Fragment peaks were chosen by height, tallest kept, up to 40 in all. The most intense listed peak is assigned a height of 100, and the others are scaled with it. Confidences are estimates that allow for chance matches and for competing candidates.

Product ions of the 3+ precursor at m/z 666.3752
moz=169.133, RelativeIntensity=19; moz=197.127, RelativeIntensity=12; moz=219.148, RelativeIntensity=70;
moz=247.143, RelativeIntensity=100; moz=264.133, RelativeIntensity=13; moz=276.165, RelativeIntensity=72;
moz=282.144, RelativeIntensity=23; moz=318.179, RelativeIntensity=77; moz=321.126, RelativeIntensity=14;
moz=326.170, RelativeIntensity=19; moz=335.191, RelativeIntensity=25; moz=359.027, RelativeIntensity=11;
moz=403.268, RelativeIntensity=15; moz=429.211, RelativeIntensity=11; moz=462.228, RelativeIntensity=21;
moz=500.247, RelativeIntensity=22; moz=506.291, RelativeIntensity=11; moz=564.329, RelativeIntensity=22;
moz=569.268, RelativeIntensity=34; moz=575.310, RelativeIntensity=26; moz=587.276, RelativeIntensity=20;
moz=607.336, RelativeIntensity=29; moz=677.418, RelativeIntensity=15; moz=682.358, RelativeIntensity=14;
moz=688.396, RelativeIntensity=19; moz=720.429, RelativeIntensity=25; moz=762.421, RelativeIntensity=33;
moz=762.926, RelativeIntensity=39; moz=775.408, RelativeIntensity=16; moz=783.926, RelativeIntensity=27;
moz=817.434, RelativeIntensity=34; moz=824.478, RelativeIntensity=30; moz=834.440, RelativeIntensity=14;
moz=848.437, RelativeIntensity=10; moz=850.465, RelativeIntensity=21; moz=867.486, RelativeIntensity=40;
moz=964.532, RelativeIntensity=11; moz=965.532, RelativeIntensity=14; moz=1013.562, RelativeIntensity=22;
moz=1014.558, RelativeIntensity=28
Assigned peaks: [(335.19, "y3 +STK"), (506.29, "y4 +K[Carbamyl]"), (607.34, "y5 +T"), (867.49, "y7 +FL"), (783.93, "y14(2+)"), (247.14, "b2 +VF"), (318.18, "b3 +A"), (850.47, "y7-17"), (775.41, "y14-17(2+)"), (219.15, "a2"), (264.13, "PPS-18 internal"), (282.14, "PPS internal"), (429.21, "PPSF internal"), (500.25, "PPSFA internal"), (587.28, "PPSFAS internal")]
Candidates:
* VFAIPPSFASIFLTK[Carbamyl]STK - 0.35
Measured neutral mass: 1996.104 Da

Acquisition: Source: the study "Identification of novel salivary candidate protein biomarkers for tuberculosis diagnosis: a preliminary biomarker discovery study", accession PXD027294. The specimen is from Homo sapiens. Experimental condition: material: saliva. Proteolysis: trypsin. The instrument was Q Exactive, and the fragmentation method was HCD.